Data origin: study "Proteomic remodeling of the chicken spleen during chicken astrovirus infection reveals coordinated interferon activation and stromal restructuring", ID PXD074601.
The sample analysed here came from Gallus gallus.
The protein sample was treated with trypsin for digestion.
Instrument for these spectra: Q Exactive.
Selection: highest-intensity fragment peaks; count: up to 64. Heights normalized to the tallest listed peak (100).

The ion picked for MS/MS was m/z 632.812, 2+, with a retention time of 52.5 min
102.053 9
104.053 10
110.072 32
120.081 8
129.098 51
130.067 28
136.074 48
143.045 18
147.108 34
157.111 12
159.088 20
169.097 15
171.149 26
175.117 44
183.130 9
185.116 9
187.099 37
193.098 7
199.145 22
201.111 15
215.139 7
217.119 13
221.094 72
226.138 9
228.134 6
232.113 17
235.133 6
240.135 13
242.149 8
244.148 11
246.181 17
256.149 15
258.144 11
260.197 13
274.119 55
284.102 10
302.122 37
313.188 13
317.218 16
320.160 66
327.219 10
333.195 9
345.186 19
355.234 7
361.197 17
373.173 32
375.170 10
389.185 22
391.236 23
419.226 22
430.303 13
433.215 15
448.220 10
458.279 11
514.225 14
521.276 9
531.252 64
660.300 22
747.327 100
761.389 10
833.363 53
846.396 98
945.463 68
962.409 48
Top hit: YGVVVSEPDSGR (confidence 0.99)
PTMs: none; Bond coverage: 7 of 11; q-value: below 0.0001; Protein: mannose-1-phosphate guanylyltransferase (GMPPB, A0A8V1ACT2); Position in protein: 132-143
Annotated peaks:
102.053 9 Imm-E
104.053 10 ?
110.072 32 ?
120.081 8 ?
129.098 51 ?
130.067 28 ?
136.074 48 Imm-Y
143.045 18 ?
147.108 34 ?
157.111 12 ?
159.088 20 ?
169.097 15 ?
171.149 26 ?
175.117 44 y1
183.130 9 ?
185.116 9 ?
187.099 37 ?
193.098 7 a2
199.145 22 ?
201.111 15 ?
215.139 7 ?
217.119 13 ?
221.094 72 b2
226.138 9 ?
228.134 6 ?
232.113 17 ?
235.133 6 ?
240.135 13 ?
242.149 8 ?
244.148 11 ?
246.181 17 ?
256.149 15 ?
258.144 11 ?
260.197 13 ?
274.119 55 ?
284.102 10 ?
302.122 37 ?
313.188 13 ?
317.218 16 ?
320.160 66 b3
327.219 10 ?
333.195 9 ?
345.186 19 ?
355.234 7 internal GVVV
361.197 17 ?
373.173 32 ?
375.170 10 ?
389.185 22 ?
391.236 23 a4
419.226 22 b4
430.303 13 ?
433.215 15 ?
448.220 10 ?
458.279 11 ?
514.225 14 y5-NH3
521.276 9 ?
531.252 64 y5
660.300 22 y6
747.327 100 y7
761.389 10 ?
833.363 53 ?
846.396 98 y8
945.463 68 y9
962.409 48 ?